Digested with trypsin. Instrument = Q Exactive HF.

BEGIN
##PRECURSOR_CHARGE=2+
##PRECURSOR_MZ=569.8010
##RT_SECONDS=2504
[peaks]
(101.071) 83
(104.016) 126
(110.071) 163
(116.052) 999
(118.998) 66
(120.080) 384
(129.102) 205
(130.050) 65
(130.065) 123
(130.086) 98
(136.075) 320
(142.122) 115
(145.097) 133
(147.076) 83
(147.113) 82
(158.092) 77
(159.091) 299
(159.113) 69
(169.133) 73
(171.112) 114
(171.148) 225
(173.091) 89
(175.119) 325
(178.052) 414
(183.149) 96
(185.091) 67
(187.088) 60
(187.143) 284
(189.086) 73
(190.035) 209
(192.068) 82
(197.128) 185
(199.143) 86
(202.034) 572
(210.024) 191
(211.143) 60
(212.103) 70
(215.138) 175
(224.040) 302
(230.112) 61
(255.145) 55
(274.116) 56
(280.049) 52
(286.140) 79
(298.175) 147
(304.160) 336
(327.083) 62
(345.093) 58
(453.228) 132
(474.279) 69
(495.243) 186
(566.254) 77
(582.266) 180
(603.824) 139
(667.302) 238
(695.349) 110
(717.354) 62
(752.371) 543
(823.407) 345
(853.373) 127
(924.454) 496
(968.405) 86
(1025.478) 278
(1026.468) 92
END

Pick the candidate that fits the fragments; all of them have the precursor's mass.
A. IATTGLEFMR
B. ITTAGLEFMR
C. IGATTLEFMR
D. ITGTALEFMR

Best fit: B
Ion matches (b and y): 5 for A, 8 for B, 5 for C and 6 for D.

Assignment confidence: 0.99
Fragment matches: 752.371 y6+, 924.454 y8+, 120.080 immonium F, 823.407 y7+, 175.119 y1+, 187.143 a2+, 197.128 b2-H2O+, 582.266 y4+, 215.138 b2+, 298.175 b3-H2O+, 453.228 y3+, 695.349 y5+, 158.092 y1-NH3+, 212.103 internal-TAG-H2O, 230.112 internal-TAG
Likely also present: LGDWTFDER [z=2] - 171.112 b2+, 286.140 b3+, 304.160 y2+, 566.254 y4+, 667.302 y5+, 853.373 y6+, 968.405 y7+